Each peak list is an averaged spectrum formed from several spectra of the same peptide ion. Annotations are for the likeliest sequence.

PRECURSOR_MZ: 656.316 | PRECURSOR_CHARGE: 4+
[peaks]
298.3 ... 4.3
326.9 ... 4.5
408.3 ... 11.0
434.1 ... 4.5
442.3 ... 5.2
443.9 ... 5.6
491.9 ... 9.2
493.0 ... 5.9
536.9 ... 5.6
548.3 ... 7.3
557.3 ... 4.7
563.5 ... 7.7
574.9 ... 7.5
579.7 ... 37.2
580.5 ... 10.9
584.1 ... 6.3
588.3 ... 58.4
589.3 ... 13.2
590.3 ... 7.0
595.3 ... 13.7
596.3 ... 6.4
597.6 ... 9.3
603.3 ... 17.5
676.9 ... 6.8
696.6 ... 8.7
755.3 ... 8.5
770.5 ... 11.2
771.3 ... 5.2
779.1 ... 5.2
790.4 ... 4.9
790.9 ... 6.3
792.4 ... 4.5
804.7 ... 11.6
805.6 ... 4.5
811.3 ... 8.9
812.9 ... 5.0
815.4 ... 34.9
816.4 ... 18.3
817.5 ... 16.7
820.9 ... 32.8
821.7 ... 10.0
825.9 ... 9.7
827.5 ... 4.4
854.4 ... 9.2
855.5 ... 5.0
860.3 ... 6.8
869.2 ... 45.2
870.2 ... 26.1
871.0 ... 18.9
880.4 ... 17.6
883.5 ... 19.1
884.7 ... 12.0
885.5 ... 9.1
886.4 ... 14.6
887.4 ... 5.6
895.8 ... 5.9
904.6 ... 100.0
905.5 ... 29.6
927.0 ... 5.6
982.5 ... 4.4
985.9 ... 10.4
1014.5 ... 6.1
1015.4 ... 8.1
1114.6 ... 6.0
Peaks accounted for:
595.3	y4
298.3	y4++
815.4	y6 +YG
408.3	y6++
886.4	y7 +A
443.9	y7++
1015.4	y8 +E
792.4	y13++
820.9	y14++ +G
927.0	y16++ +IV
770.5	b6
883.5	b7 +I
442.3	b7++
982.5	b8 +V
491.9	b8++
804.7	b14++
869.2	b15++ +E
579.7	b15+++
904.6	b16++ +A
985.9	b17++ +Y
1014.5	b18++ +G
596.3	y4 M+1
816.4	y6 M+1
887.4	y7 M+1
Best candidate: KPDNWEIVGKPQSQEAYGC(cam)M(ox)LR
Est. probability: 99%
PTMs: carbamidomethylation on C19 and oxidation on M20 | Monoisotopic mass: 2621.2366 Da | Explained intensity: 50% | Order not fixed by the main ion series: K1-E6, K10-Q14, C19-R22

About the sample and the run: The sample material stems from Escherichia coli. The peptide ions were fragmented by CID. MS2 resolution: low (0.5 m/z tolerance).